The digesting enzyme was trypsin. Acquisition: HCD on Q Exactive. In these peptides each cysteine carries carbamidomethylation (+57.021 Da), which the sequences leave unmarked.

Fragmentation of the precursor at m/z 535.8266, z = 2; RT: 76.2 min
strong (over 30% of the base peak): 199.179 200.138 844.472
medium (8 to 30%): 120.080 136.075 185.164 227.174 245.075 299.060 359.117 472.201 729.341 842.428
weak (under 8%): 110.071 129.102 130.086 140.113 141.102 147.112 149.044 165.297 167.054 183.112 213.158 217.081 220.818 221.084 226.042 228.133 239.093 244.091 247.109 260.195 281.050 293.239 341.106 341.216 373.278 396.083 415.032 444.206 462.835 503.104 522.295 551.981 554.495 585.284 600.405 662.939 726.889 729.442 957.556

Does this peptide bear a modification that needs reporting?
No.

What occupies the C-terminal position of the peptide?
Lysine, written K.

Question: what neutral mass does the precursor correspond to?
1069.639 Da; that is (m/z − 1.00728) times 2.

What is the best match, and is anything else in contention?
LIDENLLLK (0.99)

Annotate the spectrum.
a2+: 199.18
y7+: 844.47
internal-NL-CO: 200.14
internal-DEN: 359.12
b2+: 227.17
internal-DE: 245.08
internal-IDEN: 472.20
internal-DE-CO: 217.08
y1+: 147.11
y1-H2O+: 129.10
y8+: 957.56
y2+: 260.20
internal-NLL: 341.22
y3+: 373.28
y6+: 729.44
internal-NL: 228.13
internal-DEN-H2O: 341.11
y1-NH3+: 130.09
y5+: 600.41
b5+: 585.28
internal-EN: 244.09